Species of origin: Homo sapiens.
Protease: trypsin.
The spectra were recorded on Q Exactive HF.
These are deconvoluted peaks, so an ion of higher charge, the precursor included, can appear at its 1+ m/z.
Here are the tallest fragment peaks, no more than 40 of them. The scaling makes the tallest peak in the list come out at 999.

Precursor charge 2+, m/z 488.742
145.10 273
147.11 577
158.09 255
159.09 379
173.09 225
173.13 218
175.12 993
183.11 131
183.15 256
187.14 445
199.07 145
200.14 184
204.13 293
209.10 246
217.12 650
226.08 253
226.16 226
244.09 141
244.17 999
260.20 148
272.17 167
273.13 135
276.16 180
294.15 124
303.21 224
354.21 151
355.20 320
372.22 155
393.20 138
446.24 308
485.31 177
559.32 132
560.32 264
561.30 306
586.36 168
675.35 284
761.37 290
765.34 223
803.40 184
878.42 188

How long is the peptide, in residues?
It contains 8 residues.

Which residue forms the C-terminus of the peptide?
Lysine, K.

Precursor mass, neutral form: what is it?
Result 975.469 Da; calc: (m/z − 1.00728) × 2.

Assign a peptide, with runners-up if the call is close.
ENM[Oxidation]TLQPK
Assignment confidence: secure

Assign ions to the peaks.
y1 (147.11); b2-H2O (226.08); y2-H2O (226.16); b2 (244.09); y2 (244.17); y3-H2O (354.21); y3-NH3 (355.20); y3 (372.22); y4 (485.31); y5 (586.36)

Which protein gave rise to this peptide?
DNA topoisomerase 2-alpha (TOP2A, P11388), residues 379 to 386 (other genes whose proteins hold it: 1).

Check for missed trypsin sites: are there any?
Zero missed sites.

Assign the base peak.
For m/z 244.17, the assignment is y2: the last 2 residues (PK), charge 1+.

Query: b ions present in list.
b2.